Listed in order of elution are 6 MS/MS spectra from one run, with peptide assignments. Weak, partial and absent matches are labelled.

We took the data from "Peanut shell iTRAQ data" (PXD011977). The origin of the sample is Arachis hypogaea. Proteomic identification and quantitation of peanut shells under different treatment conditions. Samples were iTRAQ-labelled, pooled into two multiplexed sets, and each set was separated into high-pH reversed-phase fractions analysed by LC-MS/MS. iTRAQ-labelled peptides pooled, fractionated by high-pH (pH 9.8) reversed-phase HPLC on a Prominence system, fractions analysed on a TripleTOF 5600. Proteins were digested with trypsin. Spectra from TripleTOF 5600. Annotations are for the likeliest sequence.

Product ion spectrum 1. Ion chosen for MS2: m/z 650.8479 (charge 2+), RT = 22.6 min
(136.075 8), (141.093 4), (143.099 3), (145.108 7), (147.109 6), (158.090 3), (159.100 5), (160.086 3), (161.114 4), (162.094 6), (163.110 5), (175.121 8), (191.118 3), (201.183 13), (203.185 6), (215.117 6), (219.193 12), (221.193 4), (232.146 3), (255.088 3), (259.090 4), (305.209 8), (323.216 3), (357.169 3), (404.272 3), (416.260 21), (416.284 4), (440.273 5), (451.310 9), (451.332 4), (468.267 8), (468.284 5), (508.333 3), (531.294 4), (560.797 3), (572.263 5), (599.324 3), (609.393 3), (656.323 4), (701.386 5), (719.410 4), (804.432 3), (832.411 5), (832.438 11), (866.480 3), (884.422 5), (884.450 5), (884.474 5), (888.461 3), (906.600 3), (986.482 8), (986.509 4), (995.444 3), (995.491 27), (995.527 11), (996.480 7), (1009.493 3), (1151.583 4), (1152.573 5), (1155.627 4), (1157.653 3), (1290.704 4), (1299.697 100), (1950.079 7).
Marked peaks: {"175.12": "y(1) +R", "232.15": "y(2) +G", "416.26": "y(4) +AL", "531.29": "y(5) +D", "701.39": "y(7) +GI", "832.44": "y(8) +M", "468.28": "b(1) +(itraq8)-Y", "599.32": "b(2) +M", "884.45": "b(5) +GID", "158.09": "y(1)-NH3", "215.12": "y(2)-NH3", "440.27": "a(1)", "136.08": "immonium Y"}
Possible sequences:
#1 (itraq8)-YMGIDALGR at M+1 0.98
Cleavages seen: 6 of 8

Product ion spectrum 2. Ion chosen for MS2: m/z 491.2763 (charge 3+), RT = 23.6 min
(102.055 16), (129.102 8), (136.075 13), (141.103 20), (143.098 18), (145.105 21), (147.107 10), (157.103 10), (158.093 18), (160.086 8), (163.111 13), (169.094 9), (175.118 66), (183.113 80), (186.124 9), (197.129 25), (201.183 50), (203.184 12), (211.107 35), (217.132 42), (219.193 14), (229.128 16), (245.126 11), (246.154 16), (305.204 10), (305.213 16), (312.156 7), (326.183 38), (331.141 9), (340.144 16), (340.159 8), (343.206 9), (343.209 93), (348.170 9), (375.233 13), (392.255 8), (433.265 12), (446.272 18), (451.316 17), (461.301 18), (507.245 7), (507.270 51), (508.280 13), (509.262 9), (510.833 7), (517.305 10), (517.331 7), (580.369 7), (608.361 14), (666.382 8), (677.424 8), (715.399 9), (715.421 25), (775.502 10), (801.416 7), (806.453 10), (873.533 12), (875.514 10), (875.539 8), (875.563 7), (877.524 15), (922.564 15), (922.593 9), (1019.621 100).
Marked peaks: {"175.12": "y(1) +R", "375.23": "y(3) +SI", "446.27": "y(4) +A", "517.31": "y(5) +A", "507.27": "b(2) +(itraq8)-SD", "158.09": "y(1)-NH3", "305.21": "cleaved tag"}
Possible sequences:
#1 (itraq8)-SDIGQFAASIR at M+3 0.70

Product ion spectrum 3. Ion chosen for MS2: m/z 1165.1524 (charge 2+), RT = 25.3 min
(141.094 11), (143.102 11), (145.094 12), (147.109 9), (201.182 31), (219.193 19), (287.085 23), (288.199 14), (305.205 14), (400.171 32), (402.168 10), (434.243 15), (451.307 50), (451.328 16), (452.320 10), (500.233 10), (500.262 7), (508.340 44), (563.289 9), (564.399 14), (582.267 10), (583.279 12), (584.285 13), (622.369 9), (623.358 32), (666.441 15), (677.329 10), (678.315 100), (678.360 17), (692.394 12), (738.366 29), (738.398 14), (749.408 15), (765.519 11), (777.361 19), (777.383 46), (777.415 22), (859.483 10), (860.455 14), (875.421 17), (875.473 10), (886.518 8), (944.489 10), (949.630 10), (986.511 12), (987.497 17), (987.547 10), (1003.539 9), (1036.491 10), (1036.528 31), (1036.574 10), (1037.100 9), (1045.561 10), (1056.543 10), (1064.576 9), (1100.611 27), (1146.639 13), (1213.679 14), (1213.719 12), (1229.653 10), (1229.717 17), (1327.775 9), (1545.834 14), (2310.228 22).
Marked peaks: {"451.31": "y(1) +K(itraq8)", "508.34": "y(2) +G", "623.36": "y(3) +D", "738.40": "y(4) +N(deam)", "1229.65": "y(8)", "434.24": "b(1) +(itraq8)-E", "563.29": "b(2) +E", "678.32": "b(3) +D", "777.38": "b(4) +V", "1100.61": "b(7) +PLI", "1213.68": "b(8) +I", "875.47": "y(13)-NH3++"}
Possible sequences:
#1 (itraq8)-EEDVPLIIIQHN(deam)DGK(itraq8) 0.55
#2 (itraq8)-EEDVPLIIIQHNDGK(itraq8) at M+1 0.20
#3 (itraq8)-EEDVPLIIIQ(deam)HNDGK(itraq8) 0.15
The 1 Da shift has two readings: isotope or deamidation.

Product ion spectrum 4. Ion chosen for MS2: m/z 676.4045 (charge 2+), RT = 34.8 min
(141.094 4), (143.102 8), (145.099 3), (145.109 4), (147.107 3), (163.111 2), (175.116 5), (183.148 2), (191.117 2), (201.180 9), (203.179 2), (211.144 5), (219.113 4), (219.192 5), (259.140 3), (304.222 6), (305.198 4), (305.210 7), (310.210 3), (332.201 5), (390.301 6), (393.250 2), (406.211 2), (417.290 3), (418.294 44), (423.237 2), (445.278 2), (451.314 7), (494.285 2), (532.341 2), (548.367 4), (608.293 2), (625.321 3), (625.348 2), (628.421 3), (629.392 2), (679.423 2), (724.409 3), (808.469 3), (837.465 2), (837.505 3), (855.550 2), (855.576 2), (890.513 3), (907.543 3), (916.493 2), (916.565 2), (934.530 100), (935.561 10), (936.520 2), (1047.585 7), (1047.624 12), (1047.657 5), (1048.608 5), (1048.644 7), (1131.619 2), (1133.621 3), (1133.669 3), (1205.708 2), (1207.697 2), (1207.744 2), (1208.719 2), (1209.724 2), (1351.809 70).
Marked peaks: {"451.31": "y(1) +K(itraq8)", "679.42": "y(3) +DL", "808.47": "y(4) +E", "907.54": "y(5) +V", "219.11": "b(2) +FA", "332.20": "b(3) +L", "445.28": "b(4) +L", "890.51": "y(5)-NH3", "191.12": "a(2)", "1351.81": "p", "305.21": "cleaved tag"}
Possible sequences:
#1 FALLVEDLK(itraq8) 0.75

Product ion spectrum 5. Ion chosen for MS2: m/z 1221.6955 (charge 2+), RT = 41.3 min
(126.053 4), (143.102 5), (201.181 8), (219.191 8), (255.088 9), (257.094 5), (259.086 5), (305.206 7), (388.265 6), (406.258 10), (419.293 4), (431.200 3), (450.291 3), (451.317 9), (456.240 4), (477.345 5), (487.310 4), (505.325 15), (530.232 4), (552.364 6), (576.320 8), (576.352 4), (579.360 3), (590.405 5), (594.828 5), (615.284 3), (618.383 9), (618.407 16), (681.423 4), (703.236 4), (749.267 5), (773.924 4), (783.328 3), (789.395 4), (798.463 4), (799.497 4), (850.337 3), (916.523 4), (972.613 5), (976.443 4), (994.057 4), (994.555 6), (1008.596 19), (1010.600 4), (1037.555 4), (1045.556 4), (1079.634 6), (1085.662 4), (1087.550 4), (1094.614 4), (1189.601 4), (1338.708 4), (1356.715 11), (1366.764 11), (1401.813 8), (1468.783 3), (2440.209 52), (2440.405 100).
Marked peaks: {"451.32": "y(1) +K(itraq8)", "552.36": "y(2) +T", "1094.61": "y(7)", "1356.72": "y(9) +YV", "406.26": "b(1) +(itraq8)-T", "505.33": "b(2) +V", "618.41": "b(3) +L", "972.61": "b(7)", "1338.71": "y(9)-H2O", "487.31": "b(2)-H2O"}
Possible sequences:
#1 (itraq8)-TVLPGSILYVEGNLETK(itraq8) at M+1 0.98
Cleavages seen: 8 of 16

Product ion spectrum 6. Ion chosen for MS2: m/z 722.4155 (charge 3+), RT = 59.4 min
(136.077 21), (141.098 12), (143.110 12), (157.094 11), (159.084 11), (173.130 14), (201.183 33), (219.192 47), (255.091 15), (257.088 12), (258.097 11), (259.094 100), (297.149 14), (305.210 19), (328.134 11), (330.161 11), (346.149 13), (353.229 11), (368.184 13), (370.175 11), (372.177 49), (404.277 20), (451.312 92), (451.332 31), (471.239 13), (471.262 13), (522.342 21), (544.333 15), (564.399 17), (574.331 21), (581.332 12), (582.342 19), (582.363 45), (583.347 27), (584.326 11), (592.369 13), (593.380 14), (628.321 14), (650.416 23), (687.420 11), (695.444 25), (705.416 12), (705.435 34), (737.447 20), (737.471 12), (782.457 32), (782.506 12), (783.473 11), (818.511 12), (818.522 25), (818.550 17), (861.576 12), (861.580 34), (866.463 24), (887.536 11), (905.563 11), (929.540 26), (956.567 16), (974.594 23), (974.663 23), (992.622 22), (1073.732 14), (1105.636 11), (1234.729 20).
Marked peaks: {"451.31": "y(1) +K(itraq8)", "582.36": "y(2) +M", "695.44": "y(3) +I", "929.54": "y(5) +FS", "404.28": "b(1) +(itraq8)-V", "592.37": "b(3) +TS", "705.44": "b(4) +L", "818.52": "b(5) +L", "905.56": "b(6) +S", "1234.73": "b(9) +SLE", "887.54": "b(6)-H2O", "974.59": "b(7)-H2O", "305.21": "cleaved tag"}
Possible sequences:
#1 (itraq8)-VTSLLSSLEFSIMK(itraq8) at M+2 0.99
Cleavages seen: 9 of 13